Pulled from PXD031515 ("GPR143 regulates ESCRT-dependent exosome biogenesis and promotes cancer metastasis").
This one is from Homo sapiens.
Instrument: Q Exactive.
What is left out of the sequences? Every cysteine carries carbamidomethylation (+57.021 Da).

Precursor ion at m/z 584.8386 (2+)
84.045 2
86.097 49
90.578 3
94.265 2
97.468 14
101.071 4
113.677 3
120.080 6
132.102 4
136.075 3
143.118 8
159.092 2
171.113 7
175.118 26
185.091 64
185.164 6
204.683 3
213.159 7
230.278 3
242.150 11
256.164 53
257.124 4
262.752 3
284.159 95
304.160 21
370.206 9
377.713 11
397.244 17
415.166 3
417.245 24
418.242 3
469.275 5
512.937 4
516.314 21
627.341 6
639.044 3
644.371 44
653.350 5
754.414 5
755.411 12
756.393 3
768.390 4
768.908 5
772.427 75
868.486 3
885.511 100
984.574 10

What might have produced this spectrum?
1. (+42.01)-QLLQDLLQR (very strong, 99%)

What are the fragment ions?
imm. Q-NH3 = 84.045 | imm. L/I = 86.097 | imm. Q = 101.071 | y1 = 175.118 | int(LQ) = 242.150 | a2 = 256.164 | b2 = 284.159 | y6-H2O++ = 377.713 | b3 = 397.244 | y5-NH3 = 627.341 | y5 = 644.371 | y6-H2O = 754.414 | y6 = 772.427 | y7-NH3 = 868.486 | y7 = 885.511

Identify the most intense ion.
m/z 885.511 represents y7, namely the last 7 residues (LQDLLQR), charge 1+.

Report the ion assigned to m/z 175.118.
The peak at m/z 175.118 belongs to y1, i.e. the last residue (R), charge 1+.